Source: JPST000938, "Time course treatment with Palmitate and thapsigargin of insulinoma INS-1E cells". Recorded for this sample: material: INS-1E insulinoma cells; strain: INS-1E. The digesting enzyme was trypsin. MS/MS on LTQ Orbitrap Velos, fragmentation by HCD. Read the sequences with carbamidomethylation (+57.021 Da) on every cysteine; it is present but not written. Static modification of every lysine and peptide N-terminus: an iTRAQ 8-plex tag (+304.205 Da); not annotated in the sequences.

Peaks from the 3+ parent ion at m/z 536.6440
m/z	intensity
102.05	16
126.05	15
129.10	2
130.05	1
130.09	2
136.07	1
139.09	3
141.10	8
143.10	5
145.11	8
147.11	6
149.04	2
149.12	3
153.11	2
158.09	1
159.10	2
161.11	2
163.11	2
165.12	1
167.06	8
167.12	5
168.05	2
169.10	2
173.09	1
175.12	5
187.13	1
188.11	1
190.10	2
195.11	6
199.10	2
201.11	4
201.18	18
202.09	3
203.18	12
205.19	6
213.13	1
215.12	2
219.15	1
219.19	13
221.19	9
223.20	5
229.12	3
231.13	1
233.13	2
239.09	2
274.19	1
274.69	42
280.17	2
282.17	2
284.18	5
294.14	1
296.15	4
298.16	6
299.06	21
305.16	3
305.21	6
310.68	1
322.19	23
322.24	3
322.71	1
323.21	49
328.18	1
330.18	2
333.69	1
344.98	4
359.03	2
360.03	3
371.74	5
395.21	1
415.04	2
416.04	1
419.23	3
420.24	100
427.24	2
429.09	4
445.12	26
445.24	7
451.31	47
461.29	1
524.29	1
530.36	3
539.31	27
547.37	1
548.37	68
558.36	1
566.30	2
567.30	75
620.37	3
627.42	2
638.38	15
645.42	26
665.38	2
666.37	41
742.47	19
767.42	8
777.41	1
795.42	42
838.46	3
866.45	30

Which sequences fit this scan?
DFVEAPPPK 99%

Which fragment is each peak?
102.05 immonium E, 141.10 int AP-CO, 167.12 int PP-CO, 169.10 int AP, 195.11 int PP, 229.12 int VE, 274.69 y2^2, 305.21 intact tag, 323.21 y3^2, 371.74 y4^2, 420.24 b1, 451.31 y1, 530.36 y2-H2O, 539.31 a2, 548.37 y2, 567.30 b2, 627.42 y3-H2O, 638.38 a3, 645.42 y3, 666.37 b3, 742.47 y4, 767.42 a4, 795.42 b4, 838.46 a5, 866.45 b5